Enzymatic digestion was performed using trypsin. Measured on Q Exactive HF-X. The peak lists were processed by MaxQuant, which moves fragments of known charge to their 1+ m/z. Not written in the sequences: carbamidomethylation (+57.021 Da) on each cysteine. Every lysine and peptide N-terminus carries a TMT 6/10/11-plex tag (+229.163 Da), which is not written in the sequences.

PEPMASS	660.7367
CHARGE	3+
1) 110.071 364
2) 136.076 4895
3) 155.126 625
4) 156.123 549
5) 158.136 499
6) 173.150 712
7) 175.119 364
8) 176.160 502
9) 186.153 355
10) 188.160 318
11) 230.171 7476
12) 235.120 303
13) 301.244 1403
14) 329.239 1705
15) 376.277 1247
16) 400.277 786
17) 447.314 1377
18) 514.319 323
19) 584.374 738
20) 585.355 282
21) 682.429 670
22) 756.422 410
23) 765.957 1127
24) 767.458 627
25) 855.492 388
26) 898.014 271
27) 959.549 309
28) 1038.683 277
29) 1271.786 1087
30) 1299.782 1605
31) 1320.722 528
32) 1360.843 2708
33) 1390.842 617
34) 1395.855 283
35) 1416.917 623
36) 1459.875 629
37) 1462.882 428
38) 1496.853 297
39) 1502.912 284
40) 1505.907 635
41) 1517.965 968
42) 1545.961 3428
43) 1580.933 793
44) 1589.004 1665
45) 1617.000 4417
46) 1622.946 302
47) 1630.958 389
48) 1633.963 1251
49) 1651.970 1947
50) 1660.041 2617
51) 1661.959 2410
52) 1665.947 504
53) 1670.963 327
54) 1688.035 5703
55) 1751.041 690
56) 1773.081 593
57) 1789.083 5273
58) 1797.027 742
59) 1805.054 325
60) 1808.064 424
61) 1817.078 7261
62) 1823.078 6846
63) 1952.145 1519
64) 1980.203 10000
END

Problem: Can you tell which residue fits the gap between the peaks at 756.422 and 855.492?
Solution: That is a gap of 99.070, so it matches valine (V) (residue mass 99.068).

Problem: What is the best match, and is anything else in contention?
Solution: VAGGAGGGVSKPHAK (prob. 0.99)

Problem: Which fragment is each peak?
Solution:
1980.203 precursor
230.171 tag ion
1651.970 y14
329.239 b1
1299.782 b11
301.244 a1
447.314 y2
1633.963 y14-H2O
376.277 y1
1271.786 a11
1580.933 y13
400.277 b2
584.374 y3
1505.907 y12-H2O
767.458 b13++
756.422 b8
855.492 b9
110.071 imm(H)
514.319 b4
1395.855 y10
585.355 b5
1038.683 y5

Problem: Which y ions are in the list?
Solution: y1, y2, y3, y5, y10, y13 and y14.

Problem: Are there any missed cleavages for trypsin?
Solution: The peptide contains none.

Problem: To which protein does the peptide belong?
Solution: Transcription factor SOX-4 (SOX4, Q06945), residues 203 to 217.

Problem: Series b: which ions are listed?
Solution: b1, b2, b4, b5, b8, b9, b11 and b13.